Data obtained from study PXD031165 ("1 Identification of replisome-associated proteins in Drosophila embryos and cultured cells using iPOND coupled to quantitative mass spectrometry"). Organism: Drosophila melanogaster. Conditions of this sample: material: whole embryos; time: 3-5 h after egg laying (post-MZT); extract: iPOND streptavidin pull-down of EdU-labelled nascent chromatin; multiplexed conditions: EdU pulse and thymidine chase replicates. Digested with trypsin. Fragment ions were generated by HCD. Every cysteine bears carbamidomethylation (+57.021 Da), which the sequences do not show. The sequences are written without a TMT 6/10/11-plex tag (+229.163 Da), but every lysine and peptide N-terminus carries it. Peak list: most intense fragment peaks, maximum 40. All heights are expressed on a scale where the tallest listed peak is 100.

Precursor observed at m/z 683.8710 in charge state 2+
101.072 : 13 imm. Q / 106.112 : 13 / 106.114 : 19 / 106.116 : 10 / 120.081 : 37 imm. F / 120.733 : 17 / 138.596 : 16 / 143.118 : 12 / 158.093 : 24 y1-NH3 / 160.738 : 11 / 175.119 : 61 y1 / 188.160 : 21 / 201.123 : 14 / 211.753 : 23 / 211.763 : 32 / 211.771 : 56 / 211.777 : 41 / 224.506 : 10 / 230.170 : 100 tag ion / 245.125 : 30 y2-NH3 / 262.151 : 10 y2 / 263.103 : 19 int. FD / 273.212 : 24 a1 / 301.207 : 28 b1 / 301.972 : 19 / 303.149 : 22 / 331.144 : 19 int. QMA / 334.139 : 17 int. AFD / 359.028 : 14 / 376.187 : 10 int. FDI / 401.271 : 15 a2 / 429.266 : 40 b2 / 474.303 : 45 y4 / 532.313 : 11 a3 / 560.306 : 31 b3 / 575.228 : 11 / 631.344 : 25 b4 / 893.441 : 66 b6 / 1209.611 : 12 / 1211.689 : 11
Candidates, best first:
1. AQMAFDIVSR (confidence 99%)
Mods: only the fixed ones
Monoisotopic mass: 1365.7278 Da
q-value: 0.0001
Protein match: LD07883p (Dmel\CG10375, Q9VCH9)
Location: 93-102
Taxon: Drosophila melanogaster
Residues the ladder does not order: F5-D6, I7-V8